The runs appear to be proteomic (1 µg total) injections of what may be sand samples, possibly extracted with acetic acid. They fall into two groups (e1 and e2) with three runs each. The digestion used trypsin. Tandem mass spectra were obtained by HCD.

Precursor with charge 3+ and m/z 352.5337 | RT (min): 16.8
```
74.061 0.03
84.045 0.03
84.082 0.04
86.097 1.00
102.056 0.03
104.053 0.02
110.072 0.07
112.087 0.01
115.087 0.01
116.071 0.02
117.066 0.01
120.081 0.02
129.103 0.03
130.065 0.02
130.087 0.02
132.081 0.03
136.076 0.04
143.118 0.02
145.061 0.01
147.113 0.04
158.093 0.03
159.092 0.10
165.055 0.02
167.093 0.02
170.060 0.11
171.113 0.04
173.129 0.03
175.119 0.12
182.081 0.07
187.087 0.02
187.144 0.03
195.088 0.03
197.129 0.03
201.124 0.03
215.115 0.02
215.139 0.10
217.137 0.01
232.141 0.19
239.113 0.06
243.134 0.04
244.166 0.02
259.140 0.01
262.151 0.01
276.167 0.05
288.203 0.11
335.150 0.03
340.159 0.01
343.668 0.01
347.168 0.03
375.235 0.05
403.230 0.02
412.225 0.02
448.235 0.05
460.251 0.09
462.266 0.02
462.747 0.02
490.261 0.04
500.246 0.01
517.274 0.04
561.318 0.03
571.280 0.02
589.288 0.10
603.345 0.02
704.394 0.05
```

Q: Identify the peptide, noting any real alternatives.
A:
  LTHTLDVTR (near certain, 99%)

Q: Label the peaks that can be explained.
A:
74.06  immonium T
86.10  immonium L/I
110.07  immonium H
112.09  immonium R-NH3
158.09  y1-NH3
173.13  internal VT-CO
175.12  y1
187.14  a2
197.13  b2-H2O
201.12  internal VT
215.14  b2
239.11  internal TH
259.14  y2-NH3
276.17  y2
340.16  internal THT
375.24  y3
412.23  y7-H2O²⁺
462.75  y8-H2O²⁺
490.26  y4
603.35  y5
704.39  y6

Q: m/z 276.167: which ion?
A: You are looking at y2 at m/z 276.167, which corresponds to the last 2 residues (TR), charge 1+.

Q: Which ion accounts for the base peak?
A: The peak at m/z 86.097 is the ion immonium L/I, which here means the immonium ion of leucine or isoleucine.